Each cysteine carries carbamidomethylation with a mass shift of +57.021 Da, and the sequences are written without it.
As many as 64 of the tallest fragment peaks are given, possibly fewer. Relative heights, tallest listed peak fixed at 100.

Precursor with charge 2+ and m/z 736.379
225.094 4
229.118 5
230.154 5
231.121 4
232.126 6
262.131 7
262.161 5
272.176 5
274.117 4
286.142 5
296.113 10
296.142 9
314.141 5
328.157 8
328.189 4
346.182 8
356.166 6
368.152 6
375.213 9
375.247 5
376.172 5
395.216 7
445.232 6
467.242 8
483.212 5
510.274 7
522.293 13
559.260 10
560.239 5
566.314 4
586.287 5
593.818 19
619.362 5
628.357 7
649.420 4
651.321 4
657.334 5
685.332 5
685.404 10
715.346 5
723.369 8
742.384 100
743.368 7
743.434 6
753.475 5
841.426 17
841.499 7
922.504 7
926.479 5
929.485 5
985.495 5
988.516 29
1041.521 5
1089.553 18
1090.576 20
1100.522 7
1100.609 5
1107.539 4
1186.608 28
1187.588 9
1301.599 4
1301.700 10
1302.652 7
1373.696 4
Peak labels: y2 +DK (262.13), y3 +I (375.21), y4 +F (522.29), y5 +Y (685.33), y6 +G (742.38), y7 +V (841.43), y8 +F (988.52), y9 +T (1089.55), y10 +P (1186.61), y10²⁺ (593.82), y11 +D (1301.60), y11²⁺ (651.32), b3 +VAD (286.14), int(ID) (229.12)
Sequence: VADPTFVGYFIDK [99%]
Mods: none
Molecular formula: C71H102N14O20
Theoretical neutral mass: 1470.7395 Da
Share of listed intensity explained: 45%
Bonds covered: 10 of 12
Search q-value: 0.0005
From protein: UTP--glucose-1-phosphate uridylyltransferase (COLO4_17634, A0A1R3JBZ9)
Stretches of unproven order: V1-A2, D12-K13

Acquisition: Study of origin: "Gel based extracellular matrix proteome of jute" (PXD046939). Sample organism: Corchorus olitorius. Experimental condition: strain: O-4; material: seedling. enzyme=trypsin. Acquisition was done on TripleTOF 6600.